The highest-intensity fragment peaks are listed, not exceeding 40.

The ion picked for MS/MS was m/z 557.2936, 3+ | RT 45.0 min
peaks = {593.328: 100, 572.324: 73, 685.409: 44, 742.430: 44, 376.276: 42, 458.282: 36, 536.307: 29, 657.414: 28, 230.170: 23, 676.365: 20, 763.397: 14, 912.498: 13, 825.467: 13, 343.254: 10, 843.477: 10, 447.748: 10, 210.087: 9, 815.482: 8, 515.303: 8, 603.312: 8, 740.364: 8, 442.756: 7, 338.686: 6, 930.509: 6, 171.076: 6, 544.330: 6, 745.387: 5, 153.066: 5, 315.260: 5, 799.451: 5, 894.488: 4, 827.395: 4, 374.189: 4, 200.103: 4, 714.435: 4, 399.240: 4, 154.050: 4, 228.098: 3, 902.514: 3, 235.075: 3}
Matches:
1. (+229.16)-LN(+0.98)GGLGTSM(+15.99)GC(+57.02)K(+229.16) (99%)
Calculated monoisotopic mass: 1668.8581 Da
Matched intensity: 87%
Backbone bonds with an ion: 11 of 11
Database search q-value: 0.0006
From protein: UTP--glucose-1-phosphate uridylyltransferase (Ugp2, Q91ZJ5)
Location: 113-124
Organism: Mus musculus
Peaks accounted for:
230.170,tag ion
235.075,internal SM(+15.99)
315.260,a1
343.254,b1
376.276,y1
458.282,b2
515.303,b3
536.307,y2
544.330,a4
572.324,b4
593.328,y3
657.414,a5
676.365,y4-CH4SO
685.409,b5
714.435,a6
740.364,y4
742.430,b6
763.397,y5-CH4SO
815.482,a7
825.467,b7-H2O
827.395,y5
843.477,b7
902.514,a8
912.498,b8-H2O
930.509,b8

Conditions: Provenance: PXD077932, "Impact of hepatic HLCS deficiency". Sample species: Mus musculus. The sample: run type: fraction series; material: liver; genotype: Hlcs floxed; time: 24 h fasted; tmt mix: eGFP-injected control and iCre-injected Hlcs liver knockout; fraction: 5. Proteins were cut into peptides with trypsin. Run on Orbitrap Fusion Lumos, fragmented with HCD.